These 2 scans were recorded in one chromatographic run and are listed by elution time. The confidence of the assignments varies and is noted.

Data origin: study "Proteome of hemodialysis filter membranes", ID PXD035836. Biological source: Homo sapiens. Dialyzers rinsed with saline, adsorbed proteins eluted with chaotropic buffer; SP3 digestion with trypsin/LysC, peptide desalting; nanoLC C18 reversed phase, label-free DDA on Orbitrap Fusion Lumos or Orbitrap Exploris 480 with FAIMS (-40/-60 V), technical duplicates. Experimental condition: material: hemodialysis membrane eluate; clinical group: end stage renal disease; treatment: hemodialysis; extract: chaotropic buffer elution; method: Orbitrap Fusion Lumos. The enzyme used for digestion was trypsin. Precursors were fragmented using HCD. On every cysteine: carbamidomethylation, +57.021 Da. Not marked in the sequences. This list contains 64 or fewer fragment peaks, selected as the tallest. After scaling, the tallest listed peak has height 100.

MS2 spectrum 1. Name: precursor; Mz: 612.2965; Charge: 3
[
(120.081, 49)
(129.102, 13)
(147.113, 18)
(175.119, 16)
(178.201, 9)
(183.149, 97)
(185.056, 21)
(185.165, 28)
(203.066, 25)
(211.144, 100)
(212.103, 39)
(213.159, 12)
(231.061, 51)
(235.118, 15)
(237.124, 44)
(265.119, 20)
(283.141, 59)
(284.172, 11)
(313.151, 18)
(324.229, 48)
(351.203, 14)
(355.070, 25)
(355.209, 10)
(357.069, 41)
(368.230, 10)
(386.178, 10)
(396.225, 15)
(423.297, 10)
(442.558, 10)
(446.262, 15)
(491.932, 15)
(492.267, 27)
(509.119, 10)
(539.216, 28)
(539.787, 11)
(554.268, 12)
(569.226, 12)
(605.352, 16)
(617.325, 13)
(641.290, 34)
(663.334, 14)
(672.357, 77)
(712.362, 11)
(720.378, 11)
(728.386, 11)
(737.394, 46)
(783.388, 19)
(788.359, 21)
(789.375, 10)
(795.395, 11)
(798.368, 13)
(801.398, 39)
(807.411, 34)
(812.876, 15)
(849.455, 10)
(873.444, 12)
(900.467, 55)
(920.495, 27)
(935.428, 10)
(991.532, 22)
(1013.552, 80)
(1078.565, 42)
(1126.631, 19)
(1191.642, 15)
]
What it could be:
1. DDMPNALSALSDLHAHK (99%)
Monoisotopic mass: 1833.8679 Da
Specificity: one end was not made by the enzyme
Fragment ions: 129.102 y1-H2O | 147.113 y1 | 203.066 a2 | 231.061 b2 | 283.141 internal PNA | 284.172 y2 | 355.209 y3 | 396.225 internal PNAL | 491.932 y14+++ | 492.267 y4 | 539.787 y10++ | 605.352 y5 | 720.378 y6 | 728.386 y14-H2O++ | 737.394 y14++ | 807.411 y7 | 920.495 y8 | 991.532 y9 | 1078.565 y10 | 1191.642 y11

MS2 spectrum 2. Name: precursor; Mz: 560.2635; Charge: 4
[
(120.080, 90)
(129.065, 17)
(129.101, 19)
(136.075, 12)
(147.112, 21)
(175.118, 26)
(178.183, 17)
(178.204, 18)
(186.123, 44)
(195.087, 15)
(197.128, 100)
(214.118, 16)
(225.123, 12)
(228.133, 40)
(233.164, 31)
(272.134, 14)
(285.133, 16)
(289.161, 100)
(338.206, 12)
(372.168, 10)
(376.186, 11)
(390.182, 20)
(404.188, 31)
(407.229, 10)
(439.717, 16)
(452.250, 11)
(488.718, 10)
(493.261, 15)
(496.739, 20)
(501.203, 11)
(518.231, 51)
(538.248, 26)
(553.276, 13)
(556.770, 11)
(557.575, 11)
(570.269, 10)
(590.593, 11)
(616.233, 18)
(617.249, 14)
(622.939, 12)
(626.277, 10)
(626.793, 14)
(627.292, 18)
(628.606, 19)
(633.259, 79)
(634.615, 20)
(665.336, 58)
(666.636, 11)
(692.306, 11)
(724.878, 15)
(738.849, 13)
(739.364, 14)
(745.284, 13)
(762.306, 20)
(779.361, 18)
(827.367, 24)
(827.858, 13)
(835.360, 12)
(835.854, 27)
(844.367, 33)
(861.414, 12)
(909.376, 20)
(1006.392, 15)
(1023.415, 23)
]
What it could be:
1. [Glu->pyro-Glu]-EIINVGHSFHVNFEDNDNR (70%)
2. other (30%)
Fragment ions: 120.080 imm(F) | 175.118 y1 | 186.123 internal NV-CO | 195.087 internal GH | 197.128 a2 | 214.118 internal NV | 225.123 b2 | 228.133 internal IN | 272.134 y2-NH3 | 285.133 internal FH | 289.161 y2 | 338.206 b3 | 372.168 internal HSF | 404.188 y3 | 452.250 b4 | 501.203 y4-NH3 | 518.231 y4 | 616.233 y5-NH3 | 633.259 y5 | 665.336 b12++ | 745.284 y6-NH3 | 762.306 y6 | 835.360 y14-H2O++ | 835.854 y14-NH3++ | 844.367 y14++ | 909.376 y7 | 1006.392 y8-NH3 | 1023.415 y8